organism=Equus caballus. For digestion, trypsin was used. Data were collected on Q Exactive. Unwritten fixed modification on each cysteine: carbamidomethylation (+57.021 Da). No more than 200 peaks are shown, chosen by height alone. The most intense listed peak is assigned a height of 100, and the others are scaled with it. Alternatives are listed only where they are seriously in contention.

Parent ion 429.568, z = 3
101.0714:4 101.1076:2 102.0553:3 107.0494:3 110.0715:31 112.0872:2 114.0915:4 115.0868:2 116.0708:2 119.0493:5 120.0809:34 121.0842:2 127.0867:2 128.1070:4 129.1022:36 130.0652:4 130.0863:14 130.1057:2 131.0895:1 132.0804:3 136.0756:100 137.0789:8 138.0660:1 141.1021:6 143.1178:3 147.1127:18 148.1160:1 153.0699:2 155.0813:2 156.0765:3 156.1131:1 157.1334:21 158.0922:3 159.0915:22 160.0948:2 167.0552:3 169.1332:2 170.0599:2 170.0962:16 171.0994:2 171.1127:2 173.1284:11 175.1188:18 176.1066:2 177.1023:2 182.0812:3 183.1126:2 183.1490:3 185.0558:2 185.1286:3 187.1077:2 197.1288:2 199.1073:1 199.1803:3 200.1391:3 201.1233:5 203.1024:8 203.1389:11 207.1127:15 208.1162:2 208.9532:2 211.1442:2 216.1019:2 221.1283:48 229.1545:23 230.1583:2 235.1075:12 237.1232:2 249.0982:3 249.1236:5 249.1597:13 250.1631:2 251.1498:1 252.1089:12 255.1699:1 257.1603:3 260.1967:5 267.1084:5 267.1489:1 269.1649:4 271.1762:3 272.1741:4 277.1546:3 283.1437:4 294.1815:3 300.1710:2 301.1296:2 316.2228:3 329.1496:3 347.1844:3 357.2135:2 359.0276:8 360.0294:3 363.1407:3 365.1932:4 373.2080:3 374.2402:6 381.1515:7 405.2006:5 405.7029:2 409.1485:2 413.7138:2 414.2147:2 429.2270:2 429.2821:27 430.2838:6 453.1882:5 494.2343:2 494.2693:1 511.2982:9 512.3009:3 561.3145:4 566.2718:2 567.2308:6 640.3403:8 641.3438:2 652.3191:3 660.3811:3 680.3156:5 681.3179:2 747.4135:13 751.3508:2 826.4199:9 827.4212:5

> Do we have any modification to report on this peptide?
No reportable modification.

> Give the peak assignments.
y1 147.1127 | y2 260.1967 | y3 374.2402 | y4 511.2982 | y5 640.3403 | y6 826.4199 | y6²⁺ 413.7138 | b2 277.1546 | y1-H2O 129.1022 | y1-NH3 130.0863 | y3-NH3 357.2135 | y4-NH3 494.2693 | y6-NH3²⁺ 405.2006 | a2 249.1597 | internal-EHN-H2O 363.1407 | internal-HNI 365.1932 | internal-EHN 381.1515 | internal-WEH 453.1882 | internal-EHNI 494.2343 | internal-IWEH 566.2718 | internal-WEHN 567.2308 | immonium K 101.1076 | immonium E 102.0553 | immonium H 110.0715 | immonium Y 136.0756 | immonium W 159.0915 | y1-H2O 13C 130.1057 | y1-NH3 13C 131.0895 | immonium Y 13C 137.0789 | y1 13C 148.1160 | immonium W 13C 160.0948 | a2 13C 250.1631 | y6-NH3²⁺ 13C 405.7029 | y6²⁺ 13C 414.2147 | y4 13C 512.3009 | y5 13C 641.3438 | y6 13C 827.4212

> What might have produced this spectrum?
IYAIWEHNIK
Confidence: firm, 99%